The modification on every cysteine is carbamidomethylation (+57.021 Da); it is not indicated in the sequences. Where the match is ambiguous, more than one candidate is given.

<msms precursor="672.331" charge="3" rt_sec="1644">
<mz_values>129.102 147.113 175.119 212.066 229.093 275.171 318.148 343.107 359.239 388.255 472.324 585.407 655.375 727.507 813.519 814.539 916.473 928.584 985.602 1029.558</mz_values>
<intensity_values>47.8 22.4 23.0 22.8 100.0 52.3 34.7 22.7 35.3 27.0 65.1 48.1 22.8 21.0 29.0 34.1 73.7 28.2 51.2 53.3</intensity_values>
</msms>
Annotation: {"472.324": "y4", "585.407": "y5", "359.239": "y3", "813.519": "y7", "175.119": "y1"}
Best match: KFGCQTDM[Oxidation]AM[Oxidation]DLLILAR
Match probability: 0.90
Other contenders: -
Monoisotopic mass: 2013.9686 Da; Bond coverage: 5 of 16; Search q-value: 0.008; Order not fixed by the main ion series: K1-M10, D11-L12, L15-A16

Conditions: Recorded for this sample: material: biological traces on historical clothing; extract: SDS-PAGE single band, trypsin digest. The peptides come from proteins digested with trypsin. Note that the instrument was Orbitrap Astral.